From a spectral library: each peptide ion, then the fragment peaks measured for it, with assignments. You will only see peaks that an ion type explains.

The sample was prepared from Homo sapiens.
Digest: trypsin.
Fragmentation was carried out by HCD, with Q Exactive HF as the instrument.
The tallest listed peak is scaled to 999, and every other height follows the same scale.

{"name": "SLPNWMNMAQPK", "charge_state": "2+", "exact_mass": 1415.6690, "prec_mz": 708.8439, "productMz": [129.103, 130.087, 147.113, 159.092, 173.129, 183.113, 201.124, 226.156, 227.139, 244.166, 398.182, 608.786, 688.343, 819.389, 1005.473, 1119.508], "int": [867, 408, 763, 999, 761, 191, 380, 273, 210, 814, 296, 209, 434, 427, 427, 261], "annotation": ["y1-H2O", "y1-NH3", "y1", "immonium W", "a2", "b2-H2O", "b2", "y2-H2O", "y2-NH3", "y2", "int(PNW)", "y10 2+", "y6", "y7", "y8", "y9"]}
Confidence: high

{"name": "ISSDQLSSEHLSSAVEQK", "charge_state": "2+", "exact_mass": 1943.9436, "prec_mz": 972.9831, "productMz": [110.072, 129.102, 130.087, 147.113, 173.129, 201.123, 244.093, 257.161, 258.144, 275.172, 331.124, 357.177, 386.204, 403.184, 404.215, 418.157, 444.209, 503.289, 513.231, 514.213, 531.240, 574.323, 644.329, 661.352, 748.385, 763.384, 771.894, 829.405, 861.469, 872.922, 916.439, 963.974, 964.469, 998.528, 1084.491, 1127.570, 1197.576, 1214.605, 1284.610, 1301.637, 1414.720, 1442.678, 1541.746, 1542.754, 1670.786], "int": [221, 468, 215, 373, 163, 251, 199, 379, 688, 534, 225, 157, 659, 172, 411, 360, 133, 281, 199, 169, 525, 222, 267, 367, 771, 272, 153, 132, 459, 291, 341, 238, 414, 607, 392, 227, 323, 494, 249, 999, 321, 169, 271, 295, 244], "annotation": ["immonium H", "y1-H2O", "y1-NH3", "y1", "a2", "b2", "int(DQ)", "y2-H2O", "y2-NH3", "y2", "int(SDQ)", "int(DQL)", "y3-H2O", "b4", "y3", "int(SSDQ)", "int(SDQL)", "y4", "b5-H2O", "b5-NH3", "b5", "y5", "b6", "y6", "y7", "y14-NH3 2+", "y14 2+", "y15 2+", "y8", "y16 2+", "y17 2+", "precursor-H2O 2+", "precursor-NH3 2+", "y9", "b10", "y10", "b11", "y11", "b12", "y12", "y13", "b14", "b15", "b15 isotope", "b16"]}
Confidence: high

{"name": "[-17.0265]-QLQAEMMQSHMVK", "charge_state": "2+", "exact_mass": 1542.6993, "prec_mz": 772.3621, "productMz": [110.072, 129.103, 130.087, 147.113, 197.129, 225.123, 353.183, 424.220, 514.286, 553.264, 601.314, 729.375, 860.414, 991.453, 1120.496, 1191.535], "int": [172, 714, 254, 450, 245, 160, 999, 299, 114, 198, 174, 120, 238, 325, 163, 141], "annotation": ["immonium H", "y1-H2O", "y1-NH3", "y1", "a2", "b2", "b3", "b4", "y4", "b5", "y5", "y6", "y7", "y8", "y9", "y10"]}
Confidence: high